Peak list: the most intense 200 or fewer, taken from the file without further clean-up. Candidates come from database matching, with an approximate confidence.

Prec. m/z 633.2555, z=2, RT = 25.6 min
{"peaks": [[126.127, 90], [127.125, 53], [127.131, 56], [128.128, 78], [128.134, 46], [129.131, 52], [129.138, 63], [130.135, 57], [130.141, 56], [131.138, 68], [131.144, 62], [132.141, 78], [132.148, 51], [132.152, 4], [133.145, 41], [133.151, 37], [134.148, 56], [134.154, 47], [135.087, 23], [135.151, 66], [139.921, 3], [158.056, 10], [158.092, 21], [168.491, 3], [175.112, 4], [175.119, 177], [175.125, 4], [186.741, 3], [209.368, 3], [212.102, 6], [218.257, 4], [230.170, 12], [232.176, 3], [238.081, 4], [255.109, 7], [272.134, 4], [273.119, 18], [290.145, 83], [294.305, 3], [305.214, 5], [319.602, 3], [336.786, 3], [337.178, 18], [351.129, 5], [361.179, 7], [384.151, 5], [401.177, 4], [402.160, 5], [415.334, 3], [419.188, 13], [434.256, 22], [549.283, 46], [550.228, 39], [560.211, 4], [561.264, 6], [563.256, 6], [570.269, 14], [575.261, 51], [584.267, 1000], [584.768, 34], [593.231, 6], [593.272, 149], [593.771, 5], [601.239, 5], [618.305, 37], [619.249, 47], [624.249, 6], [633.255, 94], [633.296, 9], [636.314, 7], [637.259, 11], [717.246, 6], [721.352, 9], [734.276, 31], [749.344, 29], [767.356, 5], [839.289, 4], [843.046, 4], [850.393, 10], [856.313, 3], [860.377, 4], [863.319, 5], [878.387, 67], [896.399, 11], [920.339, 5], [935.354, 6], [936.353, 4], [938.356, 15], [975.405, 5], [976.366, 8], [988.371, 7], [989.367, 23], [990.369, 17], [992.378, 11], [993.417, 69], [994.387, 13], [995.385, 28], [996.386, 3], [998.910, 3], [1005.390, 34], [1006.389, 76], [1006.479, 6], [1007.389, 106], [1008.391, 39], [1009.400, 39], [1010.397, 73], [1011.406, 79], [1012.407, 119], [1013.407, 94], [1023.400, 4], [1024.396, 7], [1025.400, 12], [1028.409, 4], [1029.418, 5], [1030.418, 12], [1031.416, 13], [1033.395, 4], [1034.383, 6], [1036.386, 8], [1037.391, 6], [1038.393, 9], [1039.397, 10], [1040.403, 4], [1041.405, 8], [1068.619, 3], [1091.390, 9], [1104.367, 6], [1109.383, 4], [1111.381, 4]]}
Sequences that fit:
#1 (+304.21)-EDS(+79.97)MEDR - almost certain
Molecular formula: C40[13C]7H78N11[15N]2O23PS | Calculated monoisotopic mass: 1264.4967 Da | Precursor error: -0.2 ppm | Explained intensity: 68% | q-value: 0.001 | Observed mass: 1264.496 Da | Residues the ladder does not order: none
Interpreted peaks:
ion	m/z
precursor-H3PO4++	584.267
y1	175.119
precursor++	633.255
reporter ion	126.127
y2	290.145
reporter ion	132.141
reporter ion	128.128
b6-H3PO4	993.417
reporter ion	131.138
b5-H3PO4	878.387
reporter ion	135.151
reporter ion	129.138
reporter ion	131.144
reporter ion	130.135
reporter ion	127.131
reporter ion	130.141
reporter ion	134.148
reporter ion	127.125
reporter ion	129.131
reporter ion	132.148
reporter ion	134.154
y5-H3PO4	619.249
reporter ion	128.134
b2	549.283
reporter ion	133.145
y4	550.228
reporter ion	133.151
b3-H3PO4	618.305
precursor-H3PO4++ M+1	584.768
y6-H3PO4	734.276
b4-H3PO4	749.344
b1	434.256
y1-NH3	158.092
y2-NH3	273.119
y3	419.188
b6	1091.390
b5	976.366
precursor-H2O++	624.249
tag ion	305.214
y3-NH3	402.160
y2-H2O	272.134
reporter ion	132.152
y3-H2O	401.177

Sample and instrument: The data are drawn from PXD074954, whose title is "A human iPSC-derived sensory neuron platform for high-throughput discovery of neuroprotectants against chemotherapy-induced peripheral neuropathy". The sample under study is from Homo sapiens. The sample: run type: fraction series; extract: Fe-NTA phosphopeptide enrichment; fraction: 5. Digest: trypsin. Spectra were recorded on Orbitrap Ascend using HCD fragmentation.